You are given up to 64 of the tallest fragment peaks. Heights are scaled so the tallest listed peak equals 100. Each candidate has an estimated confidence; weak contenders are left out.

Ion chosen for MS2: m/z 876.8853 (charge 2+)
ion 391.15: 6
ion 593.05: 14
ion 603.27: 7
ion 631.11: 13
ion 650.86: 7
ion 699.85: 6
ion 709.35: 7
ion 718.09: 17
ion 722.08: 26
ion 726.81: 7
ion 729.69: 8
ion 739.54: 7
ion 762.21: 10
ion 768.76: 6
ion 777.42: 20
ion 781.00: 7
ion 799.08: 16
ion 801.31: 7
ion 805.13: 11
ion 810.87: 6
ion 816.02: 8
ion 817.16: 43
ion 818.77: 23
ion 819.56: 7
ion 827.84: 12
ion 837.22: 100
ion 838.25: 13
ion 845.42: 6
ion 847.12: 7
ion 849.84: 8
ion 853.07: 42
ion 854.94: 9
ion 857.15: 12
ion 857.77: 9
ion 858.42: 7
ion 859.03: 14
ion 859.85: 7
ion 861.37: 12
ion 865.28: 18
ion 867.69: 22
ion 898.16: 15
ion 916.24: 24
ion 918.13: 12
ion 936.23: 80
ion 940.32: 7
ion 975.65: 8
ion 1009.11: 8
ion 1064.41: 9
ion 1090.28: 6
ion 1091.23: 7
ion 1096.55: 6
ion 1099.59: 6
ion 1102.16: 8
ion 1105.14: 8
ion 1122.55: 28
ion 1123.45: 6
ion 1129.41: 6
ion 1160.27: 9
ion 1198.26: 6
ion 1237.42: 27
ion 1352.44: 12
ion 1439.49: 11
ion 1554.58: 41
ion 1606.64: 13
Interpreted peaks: y(3) at 391.15 | y(5) at 593.05 | a(6) at 603.27 | b(6) at 631.11 | y(6) at 722.08 | y(13)-H2O(2+) at 768.76 | b(7)-H2O at 799.08 | b(7) at 817.16 | y(7) at 837.22 | y(7)+i at 838.25 | parent-H2O(2+) at 867.69 | b(8)-H2O at 898.16 | b(8) at 916.24 | y(8) at 936.23 | y(9) at 1122.55 | y(9)+i at 1123.45 | b(10) at 1160.27 | y(10) at 1237.42 | y(11) at 1352.44 | y(12) at 1439.49 | y(13) at 1554.58 | b(14) at 1606.64
Possible peptides:
  VVDSDDWVDEDSLMK: 0.99
Chemical formula: C74H113N17O30S; Error: +0.0 ppm; Share of listed intensity explained: 56%; Cleavages seen: 11 of 14

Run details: The protease here was trypsin. The spectra come from Orbitrap Fusion Lumos, and fragmentation was by CID. Expect fragment mass errors of up to 0.5 m/z.